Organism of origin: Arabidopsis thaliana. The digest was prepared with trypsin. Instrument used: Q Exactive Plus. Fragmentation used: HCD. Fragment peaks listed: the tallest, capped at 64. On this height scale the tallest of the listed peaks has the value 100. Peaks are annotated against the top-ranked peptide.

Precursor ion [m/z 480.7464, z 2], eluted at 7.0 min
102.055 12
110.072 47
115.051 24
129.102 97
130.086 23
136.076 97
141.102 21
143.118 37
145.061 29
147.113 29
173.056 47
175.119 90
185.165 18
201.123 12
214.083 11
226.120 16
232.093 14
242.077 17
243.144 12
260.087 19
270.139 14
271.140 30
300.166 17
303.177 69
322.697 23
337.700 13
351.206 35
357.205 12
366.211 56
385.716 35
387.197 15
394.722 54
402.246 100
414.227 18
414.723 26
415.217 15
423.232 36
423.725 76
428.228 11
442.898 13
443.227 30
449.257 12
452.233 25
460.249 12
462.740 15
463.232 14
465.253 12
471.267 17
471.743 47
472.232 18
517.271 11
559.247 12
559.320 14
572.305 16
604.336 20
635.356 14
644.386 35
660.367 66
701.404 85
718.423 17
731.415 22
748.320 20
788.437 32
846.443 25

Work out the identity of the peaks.
| m/z | ion |
|---|---|
| 402.246 | y3 |
| 175.119 | y1 |
| 701.404 | y5 |
| 303.177 | y2 |
| 394.722 | y6^2 |
| 173.056 | b2 |
| 471.743 | p-H2O^2 |
| 423.232 | y7^2 |
| 385.716 | y6-H2O^2 |
| 644.386 | y4 |
| 351.206 | y5^2 |
| 788.437 | y6 |
| 145.061 | a2 |
| 414.723 | y7-NH3^2 |
| 322.697 | y4^2 |
| 260.087 | b3 |
| 472.232 | p-NH3^2 |
| 414.227 | y7-H2O^2 |
| 300.166 | int. GK(gg) |
| 242.077 | b3-H2O |
| 387.197 | int. SGK(gg) |
| 232.093 | a3 |
| 559.247 | b5 |

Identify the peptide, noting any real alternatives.
DGSGK(gg)VQR [0.99]